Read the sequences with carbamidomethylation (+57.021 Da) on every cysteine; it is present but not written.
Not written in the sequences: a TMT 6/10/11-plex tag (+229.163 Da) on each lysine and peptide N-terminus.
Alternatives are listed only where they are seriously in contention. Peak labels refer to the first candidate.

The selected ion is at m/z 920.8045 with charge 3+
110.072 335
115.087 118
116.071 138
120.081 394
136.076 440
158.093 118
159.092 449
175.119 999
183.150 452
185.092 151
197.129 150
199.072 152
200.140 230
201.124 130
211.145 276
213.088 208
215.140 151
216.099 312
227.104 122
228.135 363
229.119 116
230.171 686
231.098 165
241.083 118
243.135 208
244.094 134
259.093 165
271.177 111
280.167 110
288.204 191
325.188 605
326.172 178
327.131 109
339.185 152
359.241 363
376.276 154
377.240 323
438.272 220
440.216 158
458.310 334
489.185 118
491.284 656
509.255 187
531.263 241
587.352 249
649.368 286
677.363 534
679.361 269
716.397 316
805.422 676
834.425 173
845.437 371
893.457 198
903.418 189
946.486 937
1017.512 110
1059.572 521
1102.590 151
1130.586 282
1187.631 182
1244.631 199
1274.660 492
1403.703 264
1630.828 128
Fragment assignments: 175.119 -> y1 +R, 288.204 -> y2 +I, 359.241 -> y3 +A, 458.310 -> y4 +V, 587.352 -> y5 +E, 716.397 -> y6 +E, 845.437 -> y7 +E, 946.486 -> y8 +T, 1059.572 -> y9 +L, 1187.631 -> y10 +Q, 1274.660 -> y11 +S, 1403.703 -> y12 +E, 1630.828 -> y14 +NL, 377.240 -> b1 +F, 491.284 -> b2 +N, 677.363 -> b3 +W, 805.422 -> b4 +Q, 1130.586 -> b7 +DPL, 1244.631 -> b8 +N, 158.093 -> y1-NH3, 271.177 -> y2-NH3, 903.418 -> b5-NH3, 649.368 -> a3, 1102.590 -> a7, 183.150 -> int. PL-CO, 185.092 -> int. DP-CO, 197.129 -> int. LT-H2O, 200.140 -> int. LN-CO, 201.124 -> int. EV-CO, 211.145 -> int. PL, 213.088 -> int. DP, 215.140 -> int. LT, 216.099 -> int. SQ, 228.135 -> int. LN, 229.119 -> int. EV, 231.098 -> int. TE, 241.083 -> int. EE-H2O, 243.135 -> int. LE, 244.094 -> int. QD, 259.093 -> int. EE, 325.188 -> int. PLN, 326.172 -> int. DPL, 438.272 -> int. PLNL, 440.216 -> int. DPLN, 489.185 -> int. TEEE, 120.081 -> immonium F, 159.092 -> immonium W, 230.171 -> tag ion
Potential peptides:
1) FNWQDPLNLESQLTEEEVAIR 0.99
Molecular formula: C120[13C]4H191N30[15N]O40; Mass error: -1.9 ppm; Intensity explained: 83%; Bonds covered: 18 of 20; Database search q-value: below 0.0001; Precursor neutral mass: 2759.392 Da; Order not shown by the fragments: D5-L7

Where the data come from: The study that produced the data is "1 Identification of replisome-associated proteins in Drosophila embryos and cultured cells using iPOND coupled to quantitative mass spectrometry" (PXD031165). The sample originates from Drosophila melanogaster. Experimental condition: extract: iPOND streptavidin pull-down of EdU-labelled nascent chromatin; multiplexed conditions: EdU pulse and thymidine chase replicates. Cleavage enzyme: trypsin. Fragmentation was carried out by HCD.